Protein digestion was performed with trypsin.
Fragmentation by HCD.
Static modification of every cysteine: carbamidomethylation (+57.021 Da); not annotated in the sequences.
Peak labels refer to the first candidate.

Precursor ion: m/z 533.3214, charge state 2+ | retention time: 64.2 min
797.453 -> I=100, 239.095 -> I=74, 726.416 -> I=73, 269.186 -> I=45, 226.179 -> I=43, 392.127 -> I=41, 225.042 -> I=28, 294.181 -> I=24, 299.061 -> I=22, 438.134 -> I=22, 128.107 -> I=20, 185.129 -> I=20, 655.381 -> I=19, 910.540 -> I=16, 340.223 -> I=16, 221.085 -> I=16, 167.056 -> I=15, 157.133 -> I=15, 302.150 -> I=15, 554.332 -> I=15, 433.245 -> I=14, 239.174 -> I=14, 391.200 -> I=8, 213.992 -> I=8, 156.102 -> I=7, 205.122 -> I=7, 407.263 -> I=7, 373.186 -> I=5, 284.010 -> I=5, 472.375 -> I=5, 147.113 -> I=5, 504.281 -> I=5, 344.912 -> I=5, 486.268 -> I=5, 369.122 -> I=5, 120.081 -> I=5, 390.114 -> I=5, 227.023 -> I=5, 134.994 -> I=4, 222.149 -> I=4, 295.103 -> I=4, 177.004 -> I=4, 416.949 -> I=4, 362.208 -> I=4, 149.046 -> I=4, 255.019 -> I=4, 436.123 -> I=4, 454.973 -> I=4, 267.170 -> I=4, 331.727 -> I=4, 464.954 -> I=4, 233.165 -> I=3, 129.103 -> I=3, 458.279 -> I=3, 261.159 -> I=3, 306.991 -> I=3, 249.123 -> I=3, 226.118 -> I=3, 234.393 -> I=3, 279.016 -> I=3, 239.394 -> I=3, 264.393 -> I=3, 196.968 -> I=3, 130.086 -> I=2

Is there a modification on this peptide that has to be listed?
Yes, as follows: acetylation on the N-terminus.

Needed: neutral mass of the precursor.
It comes to 1064.628 Da, via (m/z − 1.00728) × 2.

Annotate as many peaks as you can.
120.08 → imm F
128.11 → a1
129.10 → y1-H2O
130.09 → y1-NH3
147.11 → y1
156.10 → b1
157.13 → int IA-CO
185.13 → int IA
233.17 → int FL-CO
249.12 → int TF
261.16 → int FL
269.19 → b2
294.18 → y2
340.22 → b3
362.21 → int TFL
391.20 → int AATF
407.26 → y3
433.25 → int ATFL
554.33 → y4
655.38 → y5
726.42 → y6
797.45 → y7
910.54 → y8

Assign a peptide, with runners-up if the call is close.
{"[Acetyl]-IIAATFLFK": "confident, 99%"}

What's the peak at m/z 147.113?
You are looking at y1 at m/z 147.113, which corresponds to the last residue (K), charge 1+.

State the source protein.
Isopentenyl-diphosphate Delta-isomerase 1 (IDI1, Q13907), residues 199 to 207.